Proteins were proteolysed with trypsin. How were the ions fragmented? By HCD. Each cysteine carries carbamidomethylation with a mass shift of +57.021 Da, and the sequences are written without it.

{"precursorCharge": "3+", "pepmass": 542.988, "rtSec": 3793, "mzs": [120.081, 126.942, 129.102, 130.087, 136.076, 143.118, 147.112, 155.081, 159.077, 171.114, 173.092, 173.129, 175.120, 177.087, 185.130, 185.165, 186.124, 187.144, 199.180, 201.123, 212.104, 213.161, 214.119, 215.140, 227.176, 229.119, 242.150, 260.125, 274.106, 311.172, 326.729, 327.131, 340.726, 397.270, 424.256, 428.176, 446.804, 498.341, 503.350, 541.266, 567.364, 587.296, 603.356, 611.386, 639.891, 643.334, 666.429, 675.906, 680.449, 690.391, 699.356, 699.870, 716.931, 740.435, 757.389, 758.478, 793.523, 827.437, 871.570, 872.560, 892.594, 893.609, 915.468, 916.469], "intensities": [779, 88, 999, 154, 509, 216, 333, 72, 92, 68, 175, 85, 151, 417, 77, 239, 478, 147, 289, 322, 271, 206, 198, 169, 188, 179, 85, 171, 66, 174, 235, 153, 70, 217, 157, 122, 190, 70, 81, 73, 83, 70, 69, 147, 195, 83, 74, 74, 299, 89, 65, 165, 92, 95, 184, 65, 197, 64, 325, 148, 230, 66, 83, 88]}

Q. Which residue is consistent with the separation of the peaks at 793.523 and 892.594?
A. With a residue mass of 99.068, valine (V) matches the gap of 99.071.

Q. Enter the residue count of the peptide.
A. Its length is 16 residues.

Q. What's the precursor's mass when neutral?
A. 1625.942 Da, found by subtracting 1.00728 from the m/z and multiplying the difference by 3.

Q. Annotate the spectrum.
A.
129.102 b2++
159.077 y2-H2O
177.087 y2
260.125 y3-H2O
274.106 internal TDG
311.172 internal PNV
340.726 b6++
397.270 b7++
424.256 internal PNVL
446.804 b8++
503.350 b9++
567.364 b5
611.386 b11++
639.891 b12++
680.449 b6
716.931 b14-H2O++
793.523 b7
892.594 b8

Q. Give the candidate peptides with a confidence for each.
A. KKPNVLLVLTDGATAS
Confidence: confident, 99%

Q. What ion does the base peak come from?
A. The signal at m/z 129.102 is annotated b2++: the first 2 residues (KK), charge 2+.

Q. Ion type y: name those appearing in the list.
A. y2.

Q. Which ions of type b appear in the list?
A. b2, b5, b6, b7, b8, b9, b11 and b12.